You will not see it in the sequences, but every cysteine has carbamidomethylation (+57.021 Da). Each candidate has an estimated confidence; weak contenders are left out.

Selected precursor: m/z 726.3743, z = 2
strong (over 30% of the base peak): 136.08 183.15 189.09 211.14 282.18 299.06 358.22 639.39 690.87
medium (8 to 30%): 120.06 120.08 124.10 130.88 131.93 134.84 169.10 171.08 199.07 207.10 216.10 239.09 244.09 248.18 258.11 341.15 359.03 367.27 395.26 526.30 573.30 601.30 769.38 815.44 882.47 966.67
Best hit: NEPIFPALIYSST
Reliability: 99%
Alternatives: none in contention
Calculated mass: 1450.7344 Da
Intensity explained: 53%
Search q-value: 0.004
Neutral mass: 1450.734 Da
Order taken from the database: N1-E2, I4-F5, P6-A7, I9-S11
Annotated peaks: 120.06: y1, 120.08: imm F, 136.08: imm Y, 189.09: y2-H2O, 207.10: y2, 216.10: a2, 244.09: b2, 282.18: int. PAL, 341.15: b3, 358.22: int. PIF, 395.26: int. PALI, 526.30: int. PIFPA, 573.30: a5, 601.30: b5, 639.39: int. PIFPAL, 769.38: b7, 882.47: b8

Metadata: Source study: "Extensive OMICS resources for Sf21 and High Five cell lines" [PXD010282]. The study's record names Spodoptera frugiperda and Trichoplusia ni. Experimental condition: strain: High Five; material: cells; extract: tryptic peptides, high pH reversed-phase prefractionated; method: MaxQuant Andromeda peak list, HCD FTMS. Digestion of the proteins employed trypsin. Where isotope peaks gave a fragment's charge, it was converted to its singly charged m/z.